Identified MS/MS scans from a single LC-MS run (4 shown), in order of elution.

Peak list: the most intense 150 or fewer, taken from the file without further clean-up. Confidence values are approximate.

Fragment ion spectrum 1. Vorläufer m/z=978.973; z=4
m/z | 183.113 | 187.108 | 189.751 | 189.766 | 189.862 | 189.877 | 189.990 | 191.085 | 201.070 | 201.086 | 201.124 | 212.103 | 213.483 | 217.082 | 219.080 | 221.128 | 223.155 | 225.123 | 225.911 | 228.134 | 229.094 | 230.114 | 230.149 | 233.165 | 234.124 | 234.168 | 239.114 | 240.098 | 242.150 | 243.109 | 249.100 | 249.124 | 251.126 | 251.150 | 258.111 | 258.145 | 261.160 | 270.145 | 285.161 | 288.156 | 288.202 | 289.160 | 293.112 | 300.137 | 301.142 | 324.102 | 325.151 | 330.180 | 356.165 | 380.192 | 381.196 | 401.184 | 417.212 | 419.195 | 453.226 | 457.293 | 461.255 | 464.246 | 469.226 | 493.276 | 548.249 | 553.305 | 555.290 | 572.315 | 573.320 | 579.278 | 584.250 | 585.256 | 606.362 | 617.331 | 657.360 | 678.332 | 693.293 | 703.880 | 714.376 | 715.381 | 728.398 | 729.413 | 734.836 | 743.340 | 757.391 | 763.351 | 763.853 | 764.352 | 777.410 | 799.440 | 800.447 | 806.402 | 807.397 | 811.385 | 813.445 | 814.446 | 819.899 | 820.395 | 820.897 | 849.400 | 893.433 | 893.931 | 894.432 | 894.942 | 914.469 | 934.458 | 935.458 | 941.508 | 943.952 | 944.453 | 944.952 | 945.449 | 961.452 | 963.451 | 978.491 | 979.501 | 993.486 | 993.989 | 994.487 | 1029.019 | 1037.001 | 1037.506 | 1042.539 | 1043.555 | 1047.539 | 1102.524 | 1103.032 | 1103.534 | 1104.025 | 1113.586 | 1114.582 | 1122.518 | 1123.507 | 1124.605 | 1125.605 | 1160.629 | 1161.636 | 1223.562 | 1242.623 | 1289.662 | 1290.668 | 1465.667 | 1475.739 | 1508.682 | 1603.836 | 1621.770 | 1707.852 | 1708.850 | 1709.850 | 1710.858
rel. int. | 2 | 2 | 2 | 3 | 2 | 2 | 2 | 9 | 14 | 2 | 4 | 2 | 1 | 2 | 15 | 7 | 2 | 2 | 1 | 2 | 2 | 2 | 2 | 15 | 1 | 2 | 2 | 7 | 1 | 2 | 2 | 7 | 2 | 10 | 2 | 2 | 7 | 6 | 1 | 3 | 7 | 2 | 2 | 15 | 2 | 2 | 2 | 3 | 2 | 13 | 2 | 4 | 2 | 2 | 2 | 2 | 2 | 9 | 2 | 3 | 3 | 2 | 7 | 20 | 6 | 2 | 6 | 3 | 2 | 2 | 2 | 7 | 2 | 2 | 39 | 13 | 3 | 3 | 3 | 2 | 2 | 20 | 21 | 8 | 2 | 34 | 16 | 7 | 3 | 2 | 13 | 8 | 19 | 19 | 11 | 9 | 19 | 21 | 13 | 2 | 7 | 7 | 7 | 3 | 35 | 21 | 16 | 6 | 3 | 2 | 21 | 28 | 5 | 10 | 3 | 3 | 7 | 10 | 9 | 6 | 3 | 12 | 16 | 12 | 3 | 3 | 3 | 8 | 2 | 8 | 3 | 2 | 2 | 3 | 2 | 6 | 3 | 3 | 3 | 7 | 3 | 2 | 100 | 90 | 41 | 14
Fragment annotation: y2 at 288.20, y5 at 617.33, y6 at 714.38, y7 at 813.45, y8 at 941.51, y9 at 1042.54, y10 at 1113.59, y11 at 1242.62, b2 at 251.15, b3 at 380.19, b4 at 493.28, b5 at 606.36, b12++ at 703.88, b13++ at 777.41, a2 at 223.16, b3 13C at 381.20, y6 13C at 715.38, y7 13C at 814.45, y10 13C at 1114.58
Sequence: LHEILSFIQTHSFTC(cam)GESTSAC(cam)YEATQVPAEELR via the M+1 peak [good]

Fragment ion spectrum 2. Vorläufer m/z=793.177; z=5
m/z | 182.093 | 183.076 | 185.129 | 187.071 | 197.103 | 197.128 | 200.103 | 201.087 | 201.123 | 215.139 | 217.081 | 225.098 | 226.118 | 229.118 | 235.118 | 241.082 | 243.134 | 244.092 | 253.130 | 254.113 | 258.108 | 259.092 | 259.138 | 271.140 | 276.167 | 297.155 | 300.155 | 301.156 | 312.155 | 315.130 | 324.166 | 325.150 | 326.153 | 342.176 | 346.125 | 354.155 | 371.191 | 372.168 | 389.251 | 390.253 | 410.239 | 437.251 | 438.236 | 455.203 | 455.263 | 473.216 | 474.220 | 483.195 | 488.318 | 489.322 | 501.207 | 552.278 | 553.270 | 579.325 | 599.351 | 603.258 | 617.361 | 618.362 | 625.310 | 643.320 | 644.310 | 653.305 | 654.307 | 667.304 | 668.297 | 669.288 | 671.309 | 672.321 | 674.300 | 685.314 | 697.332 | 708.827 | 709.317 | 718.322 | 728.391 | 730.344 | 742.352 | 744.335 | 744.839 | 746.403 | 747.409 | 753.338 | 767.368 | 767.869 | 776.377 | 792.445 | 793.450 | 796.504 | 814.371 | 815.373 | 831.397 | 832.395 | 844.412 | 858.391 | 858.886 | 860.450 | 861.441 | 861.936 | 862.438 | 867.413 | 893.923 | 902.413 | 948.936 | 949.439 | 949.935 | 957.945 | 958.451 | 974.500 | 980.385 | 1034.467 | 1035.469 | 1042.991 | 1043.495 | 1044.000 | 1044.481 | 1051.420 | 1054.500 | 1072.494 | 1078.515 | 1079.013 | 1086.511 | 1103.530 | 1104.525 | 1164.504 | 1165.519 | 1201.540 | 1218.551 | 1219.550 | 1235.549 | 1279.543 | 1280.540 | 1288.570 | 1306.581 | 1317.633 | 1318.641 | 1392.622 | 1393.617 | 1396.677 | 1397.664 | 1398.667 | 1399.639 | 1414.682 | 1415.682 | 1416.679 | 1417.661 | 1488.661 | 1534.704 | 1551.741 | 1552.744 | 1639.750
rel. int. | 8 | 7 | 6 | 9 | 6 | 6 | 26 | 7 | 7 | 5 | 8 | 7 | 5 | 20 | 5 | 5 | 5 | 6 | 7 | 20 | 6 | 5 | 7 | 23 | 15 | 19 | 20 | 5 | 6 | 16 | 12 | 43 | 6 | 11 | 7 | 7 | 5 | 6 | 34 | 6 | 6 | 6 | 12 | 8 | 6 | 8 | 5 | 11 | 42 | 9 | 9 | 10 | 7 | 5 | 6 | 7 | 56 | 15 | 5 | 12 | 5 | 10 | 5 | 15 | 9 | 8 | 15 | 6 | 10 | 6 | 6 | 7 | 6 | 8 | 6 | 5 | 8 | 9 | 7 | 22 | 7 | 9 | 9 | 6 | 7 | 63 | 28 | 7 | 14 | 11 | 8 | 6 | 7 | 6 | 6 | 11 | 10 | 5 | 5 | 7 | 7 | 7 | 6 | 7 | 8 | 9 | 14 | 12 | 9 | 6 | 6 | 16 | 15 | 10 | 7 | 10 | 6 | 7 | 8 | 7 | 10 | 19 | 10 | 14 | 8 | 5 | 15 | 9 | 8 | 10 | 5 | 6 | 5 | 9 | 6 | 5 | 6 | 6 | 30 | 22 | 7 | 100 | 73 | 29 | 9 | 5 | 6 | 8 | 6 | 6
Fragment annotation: y2 at 276.17, y3 at 389.25, y4 at 488.32, y5 at 617.36, y6 at 746.40, y7 at 860.45, y8 at 974.50, y9 at 1103.53, y9++ at 552.28, y10 at 1218.55, y11 at 1317.63, y12 at 1414.68, y13 at 1551.74, y13++ at 776.38, y16++ at 957.95, y18++ at 1042.99, y19++ at 1078.52, b2 at 200.10, b3 at 271.14, b4 at 342.18, b5 at 455.26, b7 at 685.31, b12++ at 653.31, b14++ at 753.34, y2-NH3 at 259.14, y5-H2O at 599.35, y6-H2O at 728.39, y9-NH3 at 1086.51, y10-NH3 at 1201.54, y12-H2O at 1396.68, y12-NH3 at 1397.66, y13-NH3 at 1534.70, y13-H2O++ at 767.37, y16-H2O++ at 948.94, b2-H2O at 182.09, b2-NH3 at 183.08, b3-H2O at 253.13, b3-NH3 at 254.11, b4-H2O at 324.17, b4-NH3 at 325.15, b5-H2O at 437.25, b5-NH3 at 438.24, b6-NH3 at 553.27, b7-H2O at 667.30, b7-NH3 at 668.30, b8-H2O at 814.37, b10-NH3 at 1072.49, b12-NH3 at 1288.57, b13-H2O++ at 708.83, b13-NH3++ at 709.32, b14-NH3 at 1488.66, b14-H2O++ at 744.34, b16-H2O++ at 858.39, b17-H2O++ at 893.92, internal AL at 185.13, internal DA at 187.07, internal SH-CO at 197.10, internal PV at 197.13, internal EA at 201.09, internal LD-CO at 201.12, internal LT at 215.14, internal ES at 217.08, internal SH at 225.10, internal LD at 229.12, internal HP at 235.12, internal EE-H2O at 241.08, internal IE at 243.13, internal EN at 244.09, internal DAA at 258.11, internal EE at 259.09, internal ALD at 300.16, internal PVD at 312.16, internal DAAG at 315.13, internal ESE at 346.13, internal FSH-H2O at 354.16, internal AALD at 371.19, internal FSH at 372.17, internal KESE at 474.22, internal EFSH at 501.21, internal PVDENN at 669.29, internal ALD 13C at 301.16, b4-NH3 13C at 326.15, y3 13C at 390.25, y4 13C at 489.32, y5 13C at 618.36, b14-H2O++ 13C at 744.84, y6 13C at 747.41, y13-H2O++ 13C at 767.87, b8-H2O 13C at 815.37, b16-H2O++ 13C at 858.89, y16-H2O++ 13C at 949.44, y16-H2O++ 13C2 at 949.94, y16++ 13C at 958.45, y18++ 13C at 1043.50, y18++ 13C2 at 1044.00, y19++ 13C at 1079.01, y9 13C at 1104.53, y10 13C at 1219.55, y11 13C at 1318.64, y12-NH3 13C at 1398.67, y12 13C at 1415.68, y12 13C2 at 1416.68, y13 13C at 1552.74
Sequence: QAAALDDFKESEEALDAAGIEFSHPVDENNEEVLTR via the M+2 peak [firm]

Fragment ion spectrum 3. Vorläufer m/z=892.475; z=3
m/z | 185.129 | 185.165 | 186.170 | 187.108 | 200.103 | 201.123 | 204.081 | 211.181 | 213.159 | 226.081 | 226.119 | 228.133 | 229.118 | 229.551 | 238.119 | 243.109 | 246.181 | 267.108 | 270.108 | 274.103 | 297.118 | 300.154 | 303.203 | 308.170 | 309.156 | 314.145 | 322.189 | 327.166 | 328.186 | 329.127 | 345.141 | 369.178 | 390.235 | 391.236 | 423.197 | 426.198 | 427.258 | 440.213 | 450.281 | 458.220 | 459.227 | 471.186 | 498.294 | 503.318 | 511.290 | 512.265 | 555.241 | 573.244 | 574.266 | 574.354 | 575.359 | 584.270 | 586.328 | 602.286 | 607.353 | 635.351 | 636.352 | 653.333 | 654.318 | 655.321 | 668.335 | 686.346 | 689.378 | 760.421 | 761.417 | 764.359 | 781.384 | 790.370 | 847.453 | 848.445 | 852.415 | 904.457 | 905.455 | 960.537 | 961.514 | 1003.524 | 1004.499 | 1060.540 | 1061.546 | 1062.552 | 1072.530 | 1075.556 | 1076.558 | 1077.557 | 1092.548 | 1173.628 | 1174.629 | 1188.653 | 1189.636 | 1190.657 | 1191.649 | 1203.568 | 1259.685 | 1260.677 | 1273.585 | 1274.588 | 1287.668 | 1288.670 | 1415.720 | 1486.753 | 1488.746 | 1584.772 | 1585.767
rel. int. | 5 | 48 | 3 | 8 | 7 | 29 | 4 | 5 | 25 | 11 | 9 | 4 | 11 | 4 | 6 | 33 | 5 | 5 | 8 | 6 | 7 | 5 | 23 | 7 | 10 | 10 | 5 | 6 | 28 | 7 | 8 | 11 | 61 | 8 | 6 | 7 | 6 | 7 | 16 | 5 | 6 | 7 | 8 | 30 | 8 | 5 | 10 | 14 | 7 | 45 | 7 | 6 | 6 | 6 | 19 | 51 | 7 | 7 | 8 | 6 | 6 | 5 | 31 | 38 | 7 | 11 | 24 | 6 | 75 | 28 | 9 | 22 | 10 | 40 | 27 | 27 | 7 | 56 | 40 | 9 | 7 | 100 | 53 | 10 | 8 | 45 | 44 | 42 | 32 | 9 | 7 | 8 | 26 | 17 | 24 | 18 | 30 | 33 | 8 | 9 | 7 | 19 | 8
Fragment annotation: y2 at 246.18, y3 at 303.20, y4 at 390.24, y5 at 503.32, y6 at 574.35, y7 at 689.38, y8 at 760.42, y9 at 847.45, y10 at 960.54, y11 at 1075.56, y12 at 1188.65, y13 at 1259.69, b2 at 213.16, b3 at 328.19, b4 at 427.26, b5 at 498.29, b6 at 635.35, b9 at 904.46, b10 at 1003.52, b11 at 1060.54, b12 at 1173.63, b13 at 1287.67, b14 at 1415.72, b15 at 1486.75, y4-NH3++ at 187.11, a2 at 185.17, a6 at 607.35, internal AI at 185.13, internal QA at 200.10, internal LS at 201.12, internal LN at 228.13, internal ID at 229.12, internal NQ at 243.11, internal PGD at 270.11, internal SAD at 274.10, internal AID at 300.15, internal VAH at 308.17, internal NQA at 314.15, internal SADA at 345.14, internal PGDV at 369.18, internal DVAH at 423.20, internal PGDVG at 426.20, a2 13C at 186.17, y4 13C at 391.24, y6 13C at 575.36, b6 13C at 636.35, b9 13C at 905.46, b11 13C at 1061.55, b11 13C2 at 1062.55, y11 13C at 1076.56, y11 13C2 at 1077.56, b12 13C at 1174.63, b13 13C at 1288.67
Sequence: IVDVAHPGDVGLNQAIDLSADALSGVK via the M+1 peak [firm]

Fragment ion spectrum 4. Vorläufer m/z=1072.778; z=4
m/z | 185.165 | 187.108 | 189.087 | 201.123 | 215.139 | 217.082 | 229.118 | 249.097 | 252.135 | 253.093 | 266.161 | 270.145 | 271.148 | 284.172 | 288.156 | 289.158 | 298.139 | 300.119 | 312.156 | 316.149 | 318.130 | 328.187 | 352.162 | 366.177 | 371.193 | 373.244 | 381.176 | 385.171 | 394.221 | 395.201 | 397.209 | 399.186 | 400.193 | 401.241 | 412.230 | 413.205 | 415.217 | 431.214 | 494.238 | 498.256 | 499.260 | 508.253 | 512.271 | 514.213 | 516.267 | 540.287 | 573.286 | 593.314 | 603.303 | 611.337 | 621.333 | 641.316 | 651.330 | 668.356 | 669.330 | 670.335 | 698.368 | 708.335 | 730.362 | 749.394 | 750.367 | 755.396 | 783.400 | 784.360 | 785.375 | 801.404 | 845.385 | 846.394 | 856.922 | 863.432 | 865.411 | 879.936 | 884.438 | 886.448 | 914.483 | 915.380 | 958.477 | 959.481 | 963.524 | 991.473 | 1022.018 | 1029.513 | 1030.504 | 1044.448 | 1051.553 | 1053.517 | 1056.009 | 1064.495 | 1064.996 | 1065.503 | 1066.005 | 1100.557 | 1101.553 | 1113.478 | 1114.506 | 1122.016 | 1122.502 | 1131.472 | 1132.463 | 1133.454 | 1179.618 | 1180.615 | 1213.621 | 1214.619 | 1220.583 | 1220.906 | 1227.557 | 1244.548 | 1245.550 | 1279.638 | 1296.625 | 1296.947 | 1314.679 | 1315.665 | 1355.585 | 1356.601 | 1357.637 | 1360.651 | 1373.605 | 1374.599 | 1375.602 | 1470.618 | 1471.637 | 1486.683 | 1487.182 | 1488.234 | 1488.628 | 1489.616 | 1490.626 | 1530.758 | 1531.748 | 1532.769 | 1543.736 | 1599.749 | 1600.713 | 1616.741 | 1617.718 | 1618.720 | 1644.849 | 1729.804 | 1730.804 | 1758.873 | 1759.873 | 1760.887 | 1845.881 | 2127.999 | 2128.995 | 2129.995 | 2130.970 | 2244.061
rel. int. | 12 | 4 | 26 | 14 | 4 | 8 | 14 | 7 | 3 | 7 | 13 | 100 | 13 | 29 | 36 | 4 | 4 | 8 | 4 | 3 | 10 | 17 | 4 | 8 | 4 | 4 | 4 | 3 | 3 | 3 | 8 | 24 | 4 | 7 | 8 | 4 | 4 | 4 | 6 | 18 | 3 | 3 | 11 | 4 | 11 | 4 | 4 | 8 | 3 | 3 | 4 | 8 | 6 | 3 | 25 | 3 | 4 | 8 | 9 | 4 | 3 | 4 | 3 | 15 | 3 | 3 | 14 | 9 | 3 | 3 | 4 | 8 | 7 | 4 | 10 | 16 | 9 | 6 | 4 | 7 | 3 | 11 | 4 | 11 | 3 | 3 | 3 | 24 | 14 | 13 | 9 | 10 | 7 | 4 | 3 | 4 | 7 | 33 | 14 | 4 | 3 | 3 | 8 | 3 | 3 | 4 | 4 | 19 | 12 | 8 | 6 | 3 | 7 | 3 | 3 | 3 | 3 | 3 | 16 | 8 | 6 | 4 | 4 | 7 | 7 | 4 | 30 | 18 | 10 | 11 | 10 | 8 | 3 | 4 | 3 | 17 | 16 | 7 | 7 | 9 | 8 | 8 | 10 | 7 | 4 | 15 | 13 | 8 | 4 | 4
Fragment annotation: y2 at 284.17, y3 at 412.23, y4 at 540.29, y5 at 669.33, y6 at 784.36, y8 at 1044.45, y9 at 1131.47, y10 at 1244.55, y11 at 1373.61, y12 at 1488.63, y13 at 1616.74, y14 at 1729.80, y14++ at 865.41, y18 at 2128.00, y18++ at 1064.50, y19++ at 1122.02, y23++ at 1360.65, y25++ at 1486.68, y25+++ at 991.47, b2 at 189.09, b3 at 288.16, b4 at 401.24, b5 at 516.27, y2-H2O at 266.16, y3-H2O at 394.22, y3-NH3 at 395.20, y5-H2O at 651.33, y8-NH3++ at 514.21, y9-H2O at 1113.48, y11-H2O at 1355.59, y12-H2O at 1470.62, b3-H2O at 270.15, b5-H2O at 498.26, b6-H2O at 611.34, b7-H2O at 698.37, a4 at 373.24, internal SV at 187.11, internal LS at 201.12, internal TL at 215.14, internal SE at 217.08, internal ID at 229.12, internal HD at 253.09, internal DLS-H2O at 298.14, internal SET-H2O at 300.12, internal VDP at 312.16, internal DLS at 316.15, internal SET at 318.13, internal VID at 328.19, internal HVD at 352.16, internal LHD at 366.18, internal DPTA at 385.17, internal PTAE at 399.19, internal VDPT at 413.21, internal SVID at 415.22, internal LSET at 431.21, internal HDIQ at 494.24, internal PTAEI at 512.27, b3-H2O 13C at 271.15, b3 13C at 289.16, internal PTAE 13C at 400.19, b5-H2O 13C at 499.26, y5 13C at 670.34, y18++ 13C at 1065.00, y18++ 13C2 at 1065.50, y18++ 13C3 at 1066.01, y10 13C at 1245.55, y11 13C at 1374.60, y11 13C2 at 1375.60, y25++ 13C at 1487.18, y14 13C at 1730.80, y18 13C at 2129.00, y18 13C2 at 2130.00
Sequence: TSVIDLSETLAALHDIQHVDPTAEIKDELSEMDEQQHK via the M+2 peak [firm]

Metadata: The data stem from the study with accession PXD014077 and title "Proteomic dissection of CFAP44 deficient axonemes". The sample comes from Leishmania mexicana MHOM/GT/2001/U1103. Digestion of the proteins employed trypsin. Fragmentation: HCD; instrument: Q Exactive.